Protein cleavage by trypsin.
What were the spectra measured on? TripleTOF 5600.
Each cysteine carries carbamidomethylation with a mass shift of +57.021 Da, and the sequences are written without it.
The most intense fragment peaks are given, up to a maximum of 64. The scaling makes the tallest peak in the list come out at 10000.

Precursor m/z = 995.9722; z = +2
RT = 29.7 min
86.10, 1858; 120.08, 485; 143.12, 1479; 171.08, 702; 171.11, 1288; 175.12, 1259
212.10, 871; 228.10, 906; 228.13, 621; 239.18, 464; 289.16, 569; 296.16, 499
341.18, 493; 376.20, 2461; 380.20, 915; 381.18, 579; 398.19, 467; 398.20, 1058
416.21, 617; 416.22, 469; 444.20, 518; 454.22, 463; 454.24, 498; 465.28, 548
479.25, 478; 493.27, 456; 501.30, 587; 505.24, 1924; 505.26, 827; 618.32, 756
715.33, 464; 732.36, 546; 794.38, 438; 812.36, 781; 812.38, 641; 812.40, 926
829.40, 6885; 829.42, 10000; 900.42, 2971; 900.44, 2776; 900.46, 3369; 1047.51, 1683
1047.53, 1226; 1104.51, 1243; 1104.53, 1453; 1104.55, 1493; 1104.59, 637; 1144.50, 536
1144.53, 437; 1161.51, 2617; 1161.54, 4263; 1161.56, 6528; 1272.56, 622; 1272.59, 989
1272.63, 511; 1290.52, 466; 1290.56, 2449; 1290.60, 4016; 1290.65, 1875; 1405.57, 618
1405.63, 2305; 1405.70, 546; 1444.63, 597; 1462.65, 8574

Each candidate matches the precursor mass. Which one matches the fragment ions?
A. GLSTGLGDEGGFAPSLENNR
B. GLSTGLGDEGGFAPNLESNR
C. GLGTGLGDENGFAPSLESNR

B, i.e. GLSTGLGDEGGFAPNLESNR.

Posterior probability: 99%
Annotated peaks: {"imm L/I": 86.10, "imm F": 120.08, "a2": 143.12, "b2": 171.11, "y1": 175.12, "int(PN)": 212.10, "y2": 289.16, "b4-H2O": 341.18, "y3": 376.20, "b5-H2O": 398.20, "b5": 416.21, "y4": 505.24, "y5": 618.32, "y6-NH3": 715.33, "y6": 732.36, "b9-H2O": 812.38, "y7": 829.42, "y8": 900.46, "y9": 1047.53, "y10": 1104.55, "b13-H2O": 1144.53, "y11": 1161.56, "y12-H2O": 1272.59, "y12": 1290.60, "y13": 1405.63, "y14-H2O": 1444.63, "y14": 1462.65}